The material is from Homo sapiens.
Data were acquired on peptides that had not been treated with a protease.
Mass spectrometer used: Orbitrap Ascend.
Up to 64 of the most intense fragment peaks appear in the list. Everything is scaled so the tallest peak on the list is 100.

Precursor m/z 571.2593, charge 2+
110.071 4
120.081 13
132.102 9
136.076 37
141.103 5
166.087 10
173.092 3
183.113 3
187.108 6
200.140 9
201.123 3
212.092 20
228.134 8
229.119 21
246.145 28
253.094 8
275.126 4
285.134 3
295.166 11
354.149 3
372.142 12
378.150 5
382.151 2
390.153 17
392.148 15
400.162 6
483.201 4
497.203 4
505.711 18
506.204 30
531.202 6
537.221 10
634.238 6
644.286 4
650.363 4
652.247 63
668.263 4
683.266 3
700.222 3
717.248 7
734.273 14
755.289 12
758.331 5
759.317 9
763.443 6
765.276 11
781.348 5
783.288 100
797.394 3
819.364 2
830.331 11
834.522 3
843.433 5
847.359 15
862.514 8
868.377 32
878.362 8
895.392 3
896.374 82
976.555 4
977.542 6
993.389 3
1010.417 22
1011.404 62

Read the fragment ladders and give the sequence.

A precursor at m/z 571.2593 with charge 2+ means a neutral mass of 1140.504 Da.

In the b series, reading runs from the N-terminus and begins at a proton (1.007):
b2 253.094: +252.087 = a gap consistent with D + H
b3 390.153: +137.059 = H
b4 537.221: +147.068 = F
b5 652.247: +115.026 = D
b6 783.288: +131.041 = M
b7 896.374: +113.086 = L/I
b8 1010.417: +114.043 = N
What remains between the final b ion and the whole peptide (MH+, less water)? 113.08 = L/I

These singly charged ions give only part of the sequence: (252.087 Da)HFDMLNL. Mass does not tell L from I, so L stands for either.

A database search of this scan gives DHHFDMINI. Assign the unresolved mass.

Gap 252.087 -> DH (252.086)
Peptide mass: 1140.502 Da (calculated).

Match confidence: 99%
Assignments: 132.102 y1, 246.145 y2, 253.094 b2, 390.153 b3, 537.221 b4, 652.247 b5, 783.288 b6, 392.148 b6²⁺, 896.374 b7, 1010.417 b8, 505.711 b8²⁺, 228.134 y2-H2O, 229.119 y2-NH3, 372.142 b3-H2O, 634.238 b5-H2O, 765.276 b6-H2O, 878.362 b7-H2O, 993.389 b8-NH3, 497.203 b8-NH3²⁺, 755.289 a6, 868.377 a7, 275.126 internal-HH, 285.134 internal-HF, 400.162 internal-HFD, 531.202 internal-HFDM, 110.071 imm. H, 120.081 imm. F